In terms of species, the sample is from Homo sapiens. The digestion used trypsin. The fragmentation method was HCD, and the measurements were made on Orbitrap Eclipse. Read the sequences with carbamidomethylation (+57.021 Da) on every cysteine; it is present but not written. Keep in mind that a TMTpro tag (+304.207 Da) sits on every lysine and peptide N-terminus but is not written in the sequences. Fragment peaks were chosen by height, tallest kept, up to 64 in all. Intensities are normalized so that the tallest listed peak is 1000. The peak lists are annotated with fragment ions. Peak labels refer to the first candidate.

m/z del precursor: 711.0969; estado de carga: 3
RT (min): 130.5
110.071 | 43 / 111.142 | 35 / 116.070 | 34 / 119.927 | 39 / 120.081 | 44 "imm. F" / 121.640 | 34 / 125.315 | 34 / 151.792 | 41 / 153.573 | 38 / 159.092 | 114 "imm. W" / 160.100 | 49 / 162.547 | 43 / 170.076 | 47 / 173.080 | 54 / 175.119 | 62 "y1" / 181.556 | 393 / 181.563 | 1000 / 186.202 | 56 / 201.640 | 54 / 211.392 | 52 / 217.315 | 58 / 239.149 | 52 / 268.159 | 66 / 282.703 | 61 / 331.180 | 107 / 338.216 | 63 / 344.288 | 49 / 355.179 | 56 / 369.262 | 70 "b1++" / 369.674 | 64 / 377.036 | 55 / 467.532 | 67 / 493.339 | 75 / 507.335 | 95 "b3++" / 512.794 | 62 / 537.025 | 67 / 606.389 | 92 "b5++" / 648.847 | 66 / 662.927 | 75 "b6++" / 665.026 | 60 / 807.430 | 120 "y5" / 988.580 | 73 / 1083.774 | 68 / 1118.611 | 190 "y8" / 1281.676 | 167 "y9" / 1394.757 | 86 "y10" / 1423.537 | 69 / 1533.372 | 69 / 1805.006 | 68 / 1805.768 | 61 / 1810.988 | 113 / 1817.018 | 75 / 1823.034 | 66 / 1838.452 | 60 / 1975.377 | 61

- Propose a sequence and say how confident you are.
  KIYPTIWWLFR
Confidence: 99%

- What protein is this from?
  Glucose-6-phosphate 1-dehydrogenase (G6PD, P11413), residues 47 to 57.

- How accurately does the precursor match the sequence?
  m/z (calc) = 711.0953; error = +2.3 ppm.

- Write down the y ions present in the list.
  y1, y5, y8, y9 and y10.

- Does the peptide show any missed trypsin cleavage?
  It contains 1, located after K1.